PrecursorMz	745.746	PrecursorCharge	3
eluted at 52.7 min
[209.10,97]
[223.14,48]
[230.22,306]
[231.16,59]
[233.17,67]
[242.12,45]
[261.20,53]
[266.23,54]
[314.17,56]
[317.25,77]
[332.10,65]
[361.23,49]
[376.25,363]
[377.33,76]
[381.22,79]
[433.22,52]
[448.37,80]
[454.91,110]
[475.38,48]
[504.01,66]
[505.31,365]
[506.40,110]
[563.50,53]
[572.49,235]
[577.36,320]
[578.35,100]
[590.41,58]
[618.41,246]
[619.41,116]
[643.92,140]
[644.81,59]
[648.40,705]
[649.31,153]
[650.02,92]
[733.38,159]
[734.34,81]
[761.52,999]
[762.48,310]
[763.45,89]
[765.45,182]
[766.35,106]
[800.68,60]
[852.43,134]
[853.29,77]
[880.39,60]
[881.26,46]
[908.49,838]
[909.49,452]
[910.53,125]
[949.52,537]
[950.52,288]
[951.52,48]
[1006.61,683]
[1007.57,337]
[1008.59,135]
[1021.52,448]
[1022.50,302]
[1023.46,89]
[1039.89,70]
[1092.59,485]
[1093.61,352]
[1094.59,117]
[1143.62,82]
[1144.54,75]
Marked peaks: 376.25 -> y1+ +K[TMT6plex] | 505.31 -> y2+ +E | 618.41 -> y3+ +I | 765.45 -> y4+ +F | 852.43 -> y5+ +S | 949.52 -> y6+ +P | 475.38 -> y6++ | 1006.61 -> y7+ +G | 504.01 -> y7++ | 1143.62 -> y8+ +H | 572.49 -> y8++ | 317.25 -> b1+ +[TMT6plex]-S | 448.37 -> b2+ +M | 577.36 -> b3+ +E | 648.40 -> b4+ +A | 761.52 -> b5+ +I | 908.49 -> b6+ +F | 454.91 -> b6++ | 1021.52 -> b7+ +L | 1092.59 -> b8+ +A | 643.92 -> b10++ +HG | 563.50 -> y8-H2O++ | 733.38 -> a5+ | 377.33 -> y1+ 13C | 506.40 -> y2+ 13C | 578.35 -> b3+ 13C | 619.41 -> y3+ 13C | 649.31 -> b4+ 13C | 762.48 -> b5+ 13C | 766.35 -> y4+ 13C | 853.29 -> y5+ 13C | 909.49 -> b6+ 13C | 950.52 -> y6+ 13C | 1007.57 -> y7+ 13C | 1022.50 -> b7+ 13C | 1093.61 -> b8+ 13C
Sequence: [TMT6plex]-SMEAIFLAHGPSFIEK[TMT6plex]
Match probability: 99%
Matched intensity: 82% | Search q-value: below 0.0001 | Species: Mus musculus

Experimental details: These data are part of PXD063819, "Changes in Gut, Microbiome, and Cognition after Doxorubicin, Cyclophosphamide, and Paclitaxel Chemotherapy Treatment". The sample was prepared from Mus musculus. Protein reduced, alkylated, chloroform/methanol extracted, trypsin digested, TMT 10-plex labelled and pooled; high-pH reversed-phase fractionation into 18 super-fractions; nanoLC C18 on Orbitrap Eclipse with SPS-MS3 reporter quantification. Digested with trypsin. Instrument of acquisition: Orbitrap Eclipse. Expect fragment mass errors of up to 0.5 m/z.